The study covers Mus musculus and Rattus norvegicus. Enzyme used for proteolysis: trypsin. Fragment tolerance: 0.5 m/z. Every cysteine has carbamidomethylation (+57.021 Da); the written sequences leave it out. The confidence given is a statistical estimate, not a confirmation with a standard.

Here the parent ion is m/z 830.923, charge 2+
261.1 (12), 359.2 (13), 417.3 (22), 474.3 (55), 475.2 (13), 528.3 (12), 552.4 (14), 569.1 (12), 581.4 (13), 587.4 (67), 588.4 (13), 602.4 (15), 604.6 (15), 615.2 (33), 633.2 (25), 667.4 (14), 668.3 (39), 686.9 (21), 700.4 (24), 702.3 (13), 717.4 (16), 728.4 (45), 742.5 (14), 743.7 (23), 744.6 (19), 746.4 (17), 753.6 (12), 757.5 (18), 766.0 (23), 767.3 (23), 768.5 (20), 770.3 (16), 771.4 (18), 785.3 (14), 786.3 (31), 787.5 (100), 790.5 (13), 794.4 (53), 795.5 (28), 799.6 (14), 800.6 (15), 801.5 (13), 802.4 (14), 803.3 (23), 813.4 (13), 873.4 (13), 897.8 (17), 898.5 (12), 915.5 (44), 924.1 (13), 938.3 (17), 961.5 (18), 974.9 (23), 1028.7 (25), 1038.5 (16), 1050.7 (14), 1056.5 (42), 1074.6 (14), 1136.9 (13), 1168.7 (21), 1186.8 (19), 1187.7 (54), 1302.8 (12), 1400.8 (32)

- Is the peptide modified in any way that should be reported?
  Yes. Modification entry: acetylation on the N-terminus.

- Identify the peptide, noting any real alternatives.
  1. (+42.01)-MDWGTLQSILGGVNK: 0.99

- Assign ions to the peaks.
  261.1 (a2+ or y2+), 417.3 (y4+), 474.3 (y5+), 475.2 (b3+), 587.4 (y6+), 588.4 (y6+ isotope), 615.2 (b5-H2O+), 633.2 (b5+), 686.9 (y13++), 700.4 (y7+), 728.4 (b6-H2O+), 746.4 (b6+), 787.5 (y8+), 898.5 (y9-NH3+), 915.5 (y9+), 961.5 (b8+), 1028.7 (y10+), 1056.5 (b9-H2O+), 1074.6 (b9+), 1168.7 (y12-H2O+), 1186.8 (y12+), 1187.7 (b10+), 1400.8 (b13+)

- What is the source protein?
  Gap junction beta-2 protein (Gjb2, Q00977, Mus musculus), residues 1 to 15; the same sequence is also encoded elsewhere (other genes: 2).